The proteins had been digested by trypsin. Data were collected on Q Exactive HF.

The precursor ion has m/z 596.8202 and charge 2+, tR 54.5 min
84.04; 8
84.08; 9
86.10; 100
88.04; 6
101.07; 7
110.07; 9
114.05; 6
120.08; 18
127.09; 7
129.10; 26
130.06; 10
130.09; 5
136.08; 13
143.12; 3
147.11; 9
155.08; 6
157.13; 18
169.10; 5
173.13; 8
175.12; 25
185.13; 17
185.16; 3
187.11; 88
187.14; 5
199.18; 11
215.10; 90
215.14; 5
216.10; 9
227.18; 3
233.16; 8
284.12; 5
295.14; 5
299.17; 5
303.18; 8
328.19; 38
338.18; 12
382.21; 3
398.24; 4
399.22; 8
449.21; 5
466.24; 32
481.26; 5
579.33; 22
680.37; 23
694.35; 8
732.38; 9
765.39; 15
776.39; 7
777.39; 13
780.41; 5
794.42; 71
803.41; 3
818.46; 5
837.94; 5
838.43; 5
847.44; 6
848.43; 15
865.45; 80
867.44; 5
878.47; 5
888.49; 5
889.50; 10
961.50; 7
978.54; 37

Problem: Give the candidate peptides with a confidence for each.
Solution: DVLANTIYQR (prob. 0.99)

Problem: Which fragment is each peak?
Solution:
m/z 84.04: immonium Q-NH3
m/z 86.10: immonium L/I
m/z 88.04: a1
m/z 101.07: immonium Q
m/z 136.08: immonium Y
m/z 157.13: LA-CO internal
m/z 175.12: y1
m/z 185.13: LA internal
m/z 187.11: a2
m/z 187.14: TI-CO internal
m/z 215.10: b2
m/z 215.14: TI internal
m/z 216.10: NT internal
m/z 299.17: LAN internal
m/z 303.18: y2
m/z 328.19: b3
m/z 398.24: VLAN internal
m/z 399.22: b4
m/z 449.21: y3-NH3
m/z 466.24: y3
m/z 481.26: y8-NH3 2+
m/z 579.33: y4
m/z 680.37: y5
m/z 777.39: y6-NH3
m/z 794.42: y6
m/z 847.44: y7-H2O
m/z 848.43: y7-NH3
m/z 865.45: y7
m/z 961.50: y8-NH3
m/z 978.54: y8

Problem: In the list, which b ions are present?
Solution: b2, b3 and b4.